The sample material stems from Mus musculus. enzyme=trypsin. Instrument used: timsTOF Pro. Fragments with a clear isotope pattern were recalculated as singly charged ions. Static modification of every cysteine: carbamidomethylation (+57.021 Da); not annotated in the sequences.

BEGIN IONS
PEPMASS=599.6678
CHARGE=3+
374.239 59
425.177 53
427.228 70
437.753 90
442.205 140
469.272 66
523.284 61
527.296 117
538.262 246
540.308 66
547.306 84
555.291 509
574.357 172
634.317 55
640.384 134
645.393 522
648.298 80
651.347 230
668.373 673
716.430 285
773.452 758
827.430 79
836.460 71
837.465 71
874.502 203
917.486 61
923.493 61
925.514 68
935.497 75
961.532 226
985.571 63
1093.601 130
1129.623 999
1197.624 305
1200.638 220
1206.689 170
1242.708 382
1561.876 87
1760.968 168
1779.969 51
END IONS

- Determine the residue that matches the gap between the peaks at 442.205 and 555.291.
  Peak-to-peak difference 113.086; matches leucine or isoleucine (L/I), residue mass 113.084.

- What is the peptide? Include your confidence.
  GAAQNIIPASTGAAK[+72.0211]AVGK (good)

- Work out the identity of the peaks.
  y(4) 374.239 | b(5)-NH3 425.177 | int AQNI 427.228 | y(9)²⁺ 437.753 | b(5) 442.205 | a(6) 527.296 | b(6)-NH3 538.262 | b(6) 555.291 | y(5) 574.357 | y(6) 645.393 | b(7)-NH3 651.347 | b(7) 668.373 | y(7) 716.430 | y(8) 773.452 | b(9) 836.460 | b(9) iso1 837.465 | y(9) 874.502 | b(10) 923.493 | y(10) 961.532 | y(12) 1129.623 | y(13) 1242.708

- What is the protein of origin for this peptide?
  Glyceraldehyde-3-phosphate dehydrogenase (Gapdh, P16858), residues 199 to 217; the same sequence is also encoded elsewhere (other genes: 5).

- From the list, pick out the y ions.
  y4, y5, y6, y7, y8, y9, y10, y12 and y13.

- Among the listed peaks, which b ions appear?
  b5, b6, b7, b9 and b10.

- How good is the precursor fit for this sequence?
  With a calculated m/z of 599.6670, the error comes to +1.3 ppm.